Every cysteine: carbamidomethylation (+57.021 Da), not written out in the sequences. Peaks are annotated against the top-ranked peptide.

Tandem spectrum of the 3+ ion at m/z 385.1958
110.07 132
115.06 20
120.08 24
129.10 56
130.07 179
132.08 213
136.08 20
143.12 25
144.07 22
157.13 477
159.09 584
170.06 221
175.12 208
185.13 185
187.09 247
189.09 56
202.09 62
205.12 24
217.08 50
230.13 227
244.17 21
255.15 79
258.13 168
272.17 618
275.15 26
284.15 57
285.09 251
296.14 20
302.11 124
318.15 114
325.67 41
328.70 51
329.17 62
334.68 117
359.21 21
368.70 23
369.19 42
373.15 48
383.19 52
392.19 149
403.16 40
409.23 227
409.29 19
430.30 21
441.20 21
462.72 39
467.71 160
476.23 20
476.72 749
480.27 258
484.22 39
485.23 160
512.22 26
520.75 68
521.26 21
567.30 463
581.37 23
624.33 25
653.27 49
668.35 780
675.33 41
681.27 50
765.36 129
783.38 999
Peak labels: y1 175.12, y2 272.17, y3 409.23, y3^2 205.12, y4 480.27, y5 567.30, y5^2 284.15, y6 668.35, y6^2 334.68, y7 783.38, y7^2 392.19, y8^2 485.23, y9^2 520.75, b2 185.13, y2-NH3 255.15, y5-H2O^2 275.15, y6-H2O^2 325.67, y7-H2O 765.36, y7-H2O^2 383.19, y8-H2O^2 476.23, y8-NH3^2 476.72, a2 157.13, internal TS 189.09, internal N[+0.9840]T 217.08, internal AW-CO 230.13, internal AW 258.13, internal SAH 296.14, internal WN[+0.9840] 302.11, internal AWN[+0.9840] 373.15, internal WN[+0.9840]T 403.16, H immonium 110.07, W immonium 159.09
Peptide call: LAWN[+0.9840]TSAHPR
Estimated probability: 99%
Formula: C51H76N16O15 | Mass error: -1.8 ppm | Bond coverage: 9 of 9 | Organism: Homo sapiens | Order not shown by the fragments: none

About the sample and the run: Biological source: Homo sapiens. Digest: trypsin. Which fragmentation method? HCD.